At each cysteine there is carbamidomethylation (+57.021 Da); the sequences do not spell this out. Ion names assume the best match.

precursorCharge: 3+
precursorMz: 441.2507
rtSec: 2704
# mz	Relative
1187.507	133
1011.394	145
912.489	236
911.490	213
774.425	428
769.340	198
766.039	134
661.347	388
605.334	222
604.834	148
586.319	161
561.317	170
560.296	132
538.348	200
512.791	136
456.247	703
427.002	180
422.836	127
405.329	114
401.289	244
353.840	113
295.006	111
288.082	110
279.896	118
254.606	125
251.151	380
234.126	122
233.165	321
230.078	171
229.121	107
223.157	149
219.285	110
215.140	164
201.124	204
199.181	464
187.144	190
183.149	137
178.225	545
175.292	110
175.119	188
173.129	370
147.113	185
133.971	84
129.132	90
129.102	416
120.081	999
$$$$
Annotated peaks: {"175.12": "y1+", "560.30": "y4+", "661.35": "y5+", "774.43": "y6+", "911.49": "y7+", "456.25": "y7++", "512.79": "y8++", "561.32": "y9++", "604.83": "y10++", "201.12": "b2+", "173.13": "a2+", "120.08": "imm. F", "605.33": "y10++ isotope", "912.49": "y7+ isotope"}
First choice: ISPLHLTHFTR - 0.99
PTMs: none | Molecular formula: C61H96N18O15 | Theoretical neutral mass: 1320.7303 Da | Precursor error: +0.0 ppm | Explained intensity: 43% | Bonds covered: 8 of 10 | Observed mass: 1320.730 Da | Stretches of unproven order: H8-T10

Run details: The sample originates from Plasmodium berghei ANKA. Sample details: strain: ANKA. For digestion, trypsin was used. Mass spectrometer: Orbitrap Fusion Lumos.